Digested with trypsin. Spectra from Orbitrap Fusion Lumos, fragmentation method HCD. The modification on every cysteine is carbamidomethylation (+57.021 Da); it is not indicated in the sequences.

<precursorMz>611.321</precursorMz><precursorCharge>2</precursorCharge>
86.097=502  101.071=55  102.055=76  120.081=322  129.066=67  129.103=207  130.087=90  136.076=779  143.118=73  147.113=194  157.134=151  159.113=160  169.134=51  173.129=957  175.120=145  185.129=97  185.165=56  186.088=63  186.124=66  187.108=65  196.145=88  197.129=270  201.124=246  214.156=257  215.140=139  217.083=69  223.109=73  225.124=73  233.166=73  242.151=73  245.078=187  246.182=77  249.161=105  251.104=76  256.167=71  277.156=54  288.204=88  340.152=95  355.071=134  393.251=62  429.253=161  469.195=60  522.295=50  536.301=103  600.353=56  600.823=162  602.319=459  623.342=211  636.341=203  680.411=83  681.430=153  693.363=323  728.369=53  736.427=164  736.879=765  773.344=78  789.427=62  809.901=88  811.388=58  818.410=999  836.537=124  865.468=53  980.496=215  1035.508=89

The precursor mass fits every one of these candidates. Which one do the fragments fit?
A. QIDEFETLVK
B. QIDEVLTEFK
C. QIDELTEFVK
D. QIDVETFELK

Selected: C, QIDELTEFVK.

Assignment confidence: near certain, 99%
Peaks accounted for:
86.097  immonium L/I
101.071  a1
102.055  immonium E
120.081  immonium F
129.103  y1-H2O
130.087  y1-NH3
147.113  y1
214.156  a2
225.124  b2-NH3
242.151  b2
246.182  y2
340.152  b3-NH3
393.251  y3
469.195  b4-NH3
522.295  y4
602.319  parent-H2O^2+
623.342  y5
736.427  y6
811.388  b7-H2O
865.468  y7
980.496  y8